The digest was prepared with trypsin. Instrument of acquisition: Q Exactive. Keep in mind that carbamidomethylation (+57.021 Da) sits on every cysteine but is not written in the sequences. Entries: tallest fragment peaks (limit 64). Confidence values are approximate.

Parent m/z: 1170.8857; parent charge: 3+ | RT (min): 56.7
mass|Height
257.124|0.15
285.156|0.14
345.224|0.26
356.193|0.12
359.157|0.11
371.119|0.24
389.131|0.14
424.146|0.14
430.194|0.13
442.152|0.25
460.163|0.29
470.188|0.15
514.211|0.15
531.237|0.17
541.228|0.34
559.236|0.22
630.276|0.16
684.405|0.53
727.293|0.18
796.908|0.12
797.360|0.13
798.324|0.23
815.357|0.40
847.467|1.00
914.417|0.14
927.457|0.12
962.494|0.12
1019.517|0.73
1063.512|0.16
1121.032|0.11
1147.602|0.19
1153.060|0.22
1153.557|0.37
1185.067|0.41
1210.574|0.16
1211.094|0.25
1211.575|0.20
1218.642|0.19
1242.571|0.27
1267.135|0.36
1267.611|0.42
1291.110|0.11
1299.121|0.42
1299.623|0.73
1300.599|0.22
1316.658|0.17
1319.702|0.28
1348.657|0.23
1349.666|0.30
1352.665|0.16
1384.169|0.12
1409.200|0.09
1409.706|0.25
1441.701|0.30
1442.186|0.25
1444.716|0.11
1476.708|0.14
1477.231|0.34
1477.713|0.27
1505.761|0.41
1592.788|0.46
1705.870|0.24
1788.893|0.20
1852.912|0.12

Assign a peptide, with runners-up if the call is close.
AEGSDVANAVLDGADCIM[Oxidation]LSGETAKGDYPLEAVR
Probability correct: 99%

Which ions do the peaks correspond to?
internal ANA (257.12), internal VAN (285.16), y3 (345.22), internal VANA (356.19), internal GSDV (359.16), internal EGSD (389.13), b5-H2O (442.15), b5 (460.16), b6-H2O (541.23), b6 (559.24), b7 (630.28), y6 (684.41), b8-NH3 (727.29), y15++ (796.91), b9-NH3 (798.32), b9 (815.36), y7 (847.47), b10 (914.42), y8 (962.49), y9 (1019.52), y19++ (1063.51), y20++ (1121.03), y10 (1147.60), y22-CH4SO++ (1153.06), y22-CH4SO++ M+1 (1153.56), y22++ (1185.07), y23-CH4SO++ (1210.57), y11 (1218.64), y23++ (1242.57), y24++ (1299.12), y24++ M+1 (1299.62), y25-CH4SO++ (1316.66), y12 (1319.70), y25++ (1348.66), y26++ (1384.17), y28-CH4SO++ (1444.72), y28++ (1476.71), y14 (1505.76), y15 (1592.79), y16 (1705.87), y17 (1852.91)